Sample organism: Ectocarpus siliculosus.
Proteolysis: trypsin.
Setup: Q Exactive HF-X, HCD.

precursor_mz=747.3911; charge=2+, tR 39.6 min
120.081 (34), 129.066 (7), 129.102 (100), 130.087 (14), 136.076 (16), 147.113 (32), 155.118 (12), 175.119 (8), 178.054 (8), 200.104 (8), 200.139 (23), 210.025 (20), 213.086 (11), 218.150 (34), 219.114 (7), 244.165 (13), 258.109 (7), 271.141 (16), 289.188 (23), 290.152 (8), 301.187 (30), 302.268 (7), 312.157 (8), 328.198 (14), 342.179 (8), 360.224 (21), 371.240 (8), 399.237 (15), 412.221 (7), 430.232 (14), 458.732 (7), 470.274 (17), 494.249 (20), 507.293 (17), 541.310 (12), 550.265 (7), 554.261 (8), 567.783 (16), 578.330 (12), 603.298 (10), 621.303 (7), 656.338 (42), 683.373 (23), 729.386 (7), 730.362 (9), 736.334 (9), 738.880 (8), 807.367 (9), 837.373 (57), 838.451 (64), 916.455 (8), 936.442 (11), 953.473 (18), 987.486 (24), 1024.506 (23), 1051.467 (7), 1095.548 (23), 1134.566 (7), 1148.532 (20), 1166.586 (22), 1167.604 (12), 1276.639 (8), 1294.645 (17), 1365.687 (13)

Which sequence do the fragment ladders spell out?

Given a precursor m/z of 747.3911 and a charge of 2+, the neutral mass equals 1492.768 Da.

y-ion series, C-terminus onward, starting at 19.018 (water plus a proton):
y1 147.113: +128.095 = K
y2 218.150: +71.037 = A
y3 289.188: +71.038 = A
y4 360.224: +71.036 = A
y5 507.293: +147.069 = F
y6 578.330: +71.037 = A
y8 838.451: +260.121 = a gap (could be L/I + M(+15.99), or P + Y, in either order)
y9 953.473: +115.022 = D
y10 1024.506: +71.033 = A
y11 1095.548: +71.042 = A
y12 1166.586: +71.038 = A
y ion 1294.645: +128.059 = a gap (could be Q, or A + G, in either order)
y ion 1365.687: +71.042 = A
Mass difference, last y ion to MH+: 128.09 = K

The b series is read from the N-terminus and starts from a proton (1.007):
b2 200.139: +199.132 = a gap (could be A + K, in either order)
b ion 328.198: +128.059 = a gap (could be Q, or A + G, in either order)
b ion 399.237: +71.039 = A
b ion 470.274: +71.037 = A
b ion 541.310: +71.036 = A
b ion 656.338: +115.028 = D
b ion 916.455: +260.117 = a gap (could be L/I + M(+15.99), or P + Y, in either order)
b ion 987.486: +71.031 = A
b ion 1134.566: +147.080 = F
b ion 1276.639: +142.073 = tentatively A + A
Subtracting water and the last b ion from MH+: 199.13 = a gap (could be A + K, in either order)

Reading, N- to C-terminus: KA{128.059}AAAD{260.117}AFAAAK (unresolved stretches are given as masses).

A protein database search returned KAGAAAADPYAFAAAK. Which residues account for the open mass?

128.059 Da is GA, whose residues add up to 128.059.
260.117 Da is PY, whose residues add up to 260.116.
Its calculated mass is 1492.767 Da, and the precursor gives 1492.768.

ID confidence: 0.99
Annotation: 120.08 imm(F), 129.07 int AG, 129.10 y1-H2O+, 130.09 y1-NH3+, 136.08 imm(Y), 147.11 y1+, 200.10 int AGA, 200.14 b2+, 213.09 int DP, 218.15 y2+, 219.11 int AF, 258.11 int AAD, 271.14 int AGAA, 289.19 y3+, 290.15 int AFA, 328.20 b4+, 360.22 y4+, 371.24 a5+, 399.24 b5+, 458.73 b10++, 470.27 b6+, 494.25 b11++, 507.29 y5+, 541.31 b7+, 550.27 int PYAFA, 567.78 b12++, 578.33 y6+, 603.30 b13++, 621.30 int PYAFAA, 656.34 b8+, 738.88 p-NH3++, 838.45 y8+, 916.46 b10+, 936.44 y9-NH3+, 953.47 y9+, 987.49 b11+, 1024.51 y10+, 1095.55 y11+, 1134.57 b12+, 1166.59 y12+, 1276.64 b14+, 1294.65 y14+, 1365.69 y15+